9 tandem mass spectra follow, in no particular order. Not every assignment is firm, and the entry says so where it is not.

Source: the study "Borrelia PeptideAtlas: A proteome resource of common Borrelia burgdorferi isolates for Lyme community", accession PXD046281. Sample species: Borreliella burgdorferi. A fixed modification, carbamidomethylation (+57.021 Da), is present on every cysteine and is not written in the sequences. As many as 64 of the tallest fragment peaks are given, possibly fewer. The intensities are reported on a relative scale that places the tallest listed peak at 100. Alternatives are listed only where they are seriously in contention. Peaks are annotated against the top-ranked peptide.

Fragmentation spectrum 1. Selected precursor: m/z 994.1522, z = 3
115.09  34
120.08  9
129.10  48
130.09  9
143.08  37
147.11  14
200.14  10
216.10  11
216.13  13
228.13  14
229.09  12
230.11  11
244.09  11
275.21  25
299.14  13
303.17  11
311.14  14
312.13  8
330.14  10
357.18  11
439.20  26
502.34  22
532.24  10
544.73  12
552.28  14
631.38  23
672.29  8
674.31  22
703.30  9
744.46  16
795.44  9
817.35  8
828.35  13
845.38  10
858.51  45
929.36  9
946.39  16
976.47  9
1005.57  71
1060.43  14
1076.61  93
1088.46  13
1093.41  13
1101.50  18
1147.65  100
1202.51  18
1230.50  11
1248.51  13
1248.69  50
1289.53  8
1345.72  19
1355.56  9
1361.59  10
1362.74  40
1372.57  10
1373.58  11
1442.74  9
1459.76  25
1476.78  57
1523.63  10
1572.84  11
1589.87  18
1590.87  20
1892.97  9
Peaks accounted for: nothing assigned
Best hit: unidentified
Precursor neutral mass: 2979.435 Da

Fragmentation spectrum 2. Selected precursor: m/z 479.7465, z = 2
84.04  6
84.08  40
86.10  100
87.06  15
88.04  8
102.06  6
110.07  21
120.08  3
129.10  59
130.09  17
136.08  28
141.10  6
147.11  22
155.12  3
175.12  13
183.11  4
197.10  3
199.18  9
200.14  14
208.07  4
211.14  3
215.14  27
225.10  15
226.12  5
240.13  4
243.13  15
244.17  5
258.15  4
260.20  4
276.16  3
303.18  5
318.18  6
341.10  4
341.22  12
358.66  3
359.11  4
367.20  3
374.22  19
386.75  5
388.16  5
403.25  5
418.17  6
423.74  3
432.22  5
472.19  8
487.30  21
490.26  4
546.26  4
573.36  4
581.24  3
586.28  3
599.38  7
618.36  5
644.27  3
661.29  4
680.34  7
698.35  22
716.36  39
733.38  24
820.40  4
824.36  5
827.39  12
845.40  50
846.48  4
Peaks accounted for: nothing assigned
Best hit: none found
Precursor neutral mass: 957.478 Da

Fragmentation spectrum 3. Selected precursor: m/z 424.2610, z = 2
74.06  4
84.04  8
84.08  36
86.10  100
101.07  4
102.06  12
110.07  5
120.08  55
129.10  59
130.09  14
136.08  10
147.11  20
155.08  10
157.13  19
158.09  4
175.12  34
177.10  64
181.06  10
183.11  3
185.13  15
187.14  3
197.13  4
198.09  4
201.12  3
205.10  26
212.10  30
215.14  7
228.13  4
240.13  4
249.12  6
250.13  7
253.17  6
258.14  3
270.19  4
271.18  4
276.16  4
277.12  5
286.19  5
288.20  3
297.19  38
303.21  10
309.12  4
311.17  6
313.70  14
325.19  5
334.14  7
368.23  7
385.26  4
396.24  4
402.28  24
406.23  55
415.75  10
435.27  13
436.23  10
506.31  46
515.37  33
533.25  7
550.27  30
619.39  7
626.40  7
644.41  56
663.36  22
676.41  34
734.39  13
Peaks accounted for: nothing assigned
Best hit: unassigned
Precursor neutral mass: 846.507 Da

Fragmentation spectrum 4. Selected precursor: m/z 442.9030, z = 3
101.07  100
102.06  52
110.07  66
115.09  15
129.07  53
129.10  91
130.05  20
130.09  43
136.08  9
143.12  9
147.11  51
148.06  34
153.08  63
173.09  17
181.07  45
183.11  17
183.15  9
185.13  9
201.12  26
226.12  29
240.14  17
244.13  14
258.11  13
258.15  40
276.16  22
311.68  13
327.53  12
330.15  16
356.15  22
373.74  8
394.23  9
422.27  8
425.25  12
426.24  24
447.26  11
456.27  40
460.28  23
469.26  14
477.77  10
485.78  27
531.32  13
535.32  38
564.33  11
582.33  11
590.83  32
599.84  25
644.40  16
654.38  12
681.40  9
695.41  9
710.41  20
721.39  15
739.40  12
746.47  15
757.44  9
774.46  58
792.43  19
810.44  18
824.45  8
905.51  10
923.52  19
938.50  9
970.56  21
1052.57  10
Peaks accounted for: nothing assigned
Best hit: unidentified
Precursor neutral mass: 1325.687 Da

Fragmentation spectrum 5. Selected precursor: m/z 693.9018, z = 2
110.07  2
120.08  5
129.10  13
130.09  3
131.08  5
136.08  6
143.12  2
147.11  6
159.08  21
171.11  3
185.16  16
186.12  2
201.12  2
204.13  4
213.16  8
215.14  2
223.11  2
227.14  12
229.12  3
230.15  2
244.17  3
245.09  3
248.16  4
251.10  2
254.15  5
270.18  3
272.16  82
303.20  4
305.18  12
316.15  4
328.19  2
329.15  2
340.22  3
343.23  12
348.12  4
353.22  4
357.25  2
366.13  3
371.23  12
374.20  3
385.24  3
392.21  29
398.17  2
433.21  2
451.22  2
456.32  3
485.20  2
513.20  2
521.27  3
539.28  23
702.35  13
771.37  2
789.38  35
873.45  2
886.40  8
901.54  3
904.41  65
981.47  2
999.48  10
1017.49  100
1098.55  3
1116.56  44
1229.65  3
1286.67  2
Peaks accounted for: 129.10 (y1-H2O), 130.09 (y1-NH3), 143.12 (a1), 147.11 (y1), 171.11 (b1), 227.14 (y2-NH3), 244.17 (y2), 254.15 (b2-H2O), 272.16 (b2), 343.23 (y3), 353.22 (b3-H2O), 371.23 (b3), 456.32 (y4)
Best hit: (+42.01)-KTVKGM(+15.99)DILVPK - 0.95
Precursor neutral mass: 1385.789 Da

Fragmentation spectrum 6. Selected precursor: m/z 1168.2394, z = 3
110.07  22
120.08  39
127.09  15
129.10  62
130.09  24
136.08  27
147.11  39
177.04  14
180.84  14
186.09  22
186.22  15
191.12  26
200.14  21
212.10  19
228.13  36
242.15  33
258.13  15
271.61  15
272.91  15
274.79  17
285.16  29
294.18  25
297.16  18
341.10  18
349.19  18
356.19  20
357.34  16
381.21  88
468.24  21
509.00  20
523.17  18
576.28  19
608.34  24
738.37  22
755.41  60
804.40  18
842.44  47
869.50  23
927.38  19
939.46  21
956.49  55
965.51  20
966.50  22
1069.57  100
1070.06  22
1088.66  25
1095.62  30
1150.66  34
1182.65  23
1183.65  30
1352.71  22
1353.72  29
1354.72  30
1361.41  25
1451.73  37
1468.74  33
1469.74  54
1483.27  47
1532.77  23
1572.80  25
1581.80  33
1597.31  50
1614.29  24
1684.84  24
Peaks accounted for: 120.08 (immonium F), 129.10 (y1-H2O), 130.09 (y1-NH3), 136.08 (immonium Y), 147.11 (y1), 186.09 (int GQ), 200.14 (int IN-CO), 228.13 (int IN), 242.15 (b2), 285.16 (int GNI), 294.18 (y2), 356.19 (b3), 381.21 (y3), 523.17 (int YDED), 608.34 (y5), 738.37 (b7-NH3), 755.41 (b7), 842.44 (y7), 939.46 (y8-NH3), 956.49 (y8), 965.51 (b9-NH3), 966.50 (b9-NH3 13C), 1069.57 (y9), 1095.62 (b10), 1182.65 (b11), 1183.65 (b11 13C), 1353.72 (y12), 1354.72 (y12 13C), 1468.74 (y13), 1469.74 (y13 13C)
Best hit: IQNTLGQINISESYDEDIDGNILNSFNISFK selected as M+1 - 0.80; or anything else - 0.20
Precursor neutral mass: 3501.696 Da (M+1 peak)

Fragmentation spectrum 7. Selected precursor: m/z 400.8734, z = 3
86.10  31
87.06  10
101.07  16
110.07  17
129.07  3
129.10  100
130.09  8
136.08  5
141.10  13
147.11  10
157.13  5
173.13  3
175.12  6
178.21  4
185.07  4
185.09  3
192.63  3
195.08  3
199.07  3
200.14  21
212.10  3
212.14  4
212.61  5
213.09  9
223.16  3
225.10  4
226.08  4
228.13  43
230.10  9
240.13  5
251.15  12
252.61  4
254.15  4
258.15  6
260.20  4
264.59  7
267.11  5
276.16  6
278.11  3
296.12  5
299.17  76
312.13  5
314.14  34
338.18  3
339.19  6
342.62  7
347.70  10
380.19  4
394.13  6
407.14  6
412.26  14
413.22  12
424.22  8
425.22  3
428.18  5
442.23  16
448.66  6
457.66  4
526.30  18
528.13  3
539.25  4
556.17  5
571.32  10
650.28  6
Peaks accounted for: nothing assigned
Best hit: unidentified
Precursor neutral mass: 1199.598 Da

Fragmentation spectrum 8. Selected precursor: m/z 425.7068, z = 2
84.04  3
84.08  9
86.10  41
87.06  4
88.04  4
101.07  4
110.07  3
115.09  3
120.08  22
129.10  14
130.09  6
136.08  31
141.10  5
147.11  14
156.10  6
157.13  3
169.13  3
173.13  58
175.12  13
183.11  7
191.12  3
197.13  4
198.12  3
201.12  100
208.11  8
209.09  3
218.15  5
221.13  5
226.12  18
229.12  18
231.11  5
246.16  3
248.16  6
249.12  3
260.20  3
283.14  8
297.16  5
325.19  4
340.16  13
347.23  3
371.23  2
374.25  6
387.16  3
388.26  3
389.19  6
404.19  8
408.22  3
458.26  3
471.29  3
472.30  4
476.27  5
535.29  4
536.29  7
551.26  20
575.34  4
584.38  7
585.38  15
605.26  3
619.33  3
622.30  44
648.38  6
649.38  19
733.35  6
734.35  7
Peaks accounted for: 86.10 (immonium L/I), 87.06 (immonium N), 88.04 (a1), 120.08 (immonium F), 175.12 (y1), 201.12 (a2), 229.12 (b2), 387.16 (y3-NH3), 404.19 (y3), 551.26 (y4), 622.30 (y5)
Best hit: DIAFNN(+0.98)R - 0.85; or DIAFN(+0.98)NR - 0.15
Too few site-determining ions to place the modification firmly.
Precursor neutral mass: 849.399 Da

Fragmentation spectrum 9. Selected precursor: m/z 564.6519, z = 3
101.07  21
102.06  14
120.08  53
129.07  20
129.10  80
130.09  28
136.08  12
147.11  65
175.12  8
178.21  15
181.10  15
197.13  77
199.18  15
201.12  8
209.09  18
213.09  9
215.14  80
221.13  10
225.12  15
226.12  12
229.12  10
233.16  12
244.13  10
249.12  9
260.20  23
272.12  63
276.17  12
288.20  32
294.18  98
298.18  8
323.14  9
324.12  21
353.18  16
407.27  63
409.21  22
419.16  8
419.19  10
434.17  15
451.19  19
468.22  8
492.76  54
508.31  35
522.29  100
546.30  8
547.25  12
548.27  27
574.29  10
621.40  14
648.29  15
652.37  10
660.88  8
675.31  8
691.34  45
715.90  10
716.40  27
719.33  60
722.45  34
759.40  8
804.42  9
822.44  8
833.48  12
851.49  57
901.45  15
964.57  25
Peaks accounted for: 101.07 (immonium Q), 102.06 (a1), 120.08 (immonium F), 129.10 (y1-H2O), 130.09 (y1-NH3), 147.11 (y1), 215.14 (a2), 225.12 (b2-H2O), 260.20 (y2), 353.18 (b3-H2O), 407.27 (y3), 508.31 (y4), 621.40 (y5), 652.37 (y11-NH3++), 660.88 (y11++), 715.90 (y12-H2O++), 716.40 (y12-H2O++ 13C), 722.45 (y6), 822.44 (b7-H2O), 833.48 (y7-H2O), 851.49 (y7), 964.57 (y8)
Best hit: EIQNNKIETITFIK selected as M+1 - 0.90
Precursor neutral mass: 1690.934 Da (M+1 peak)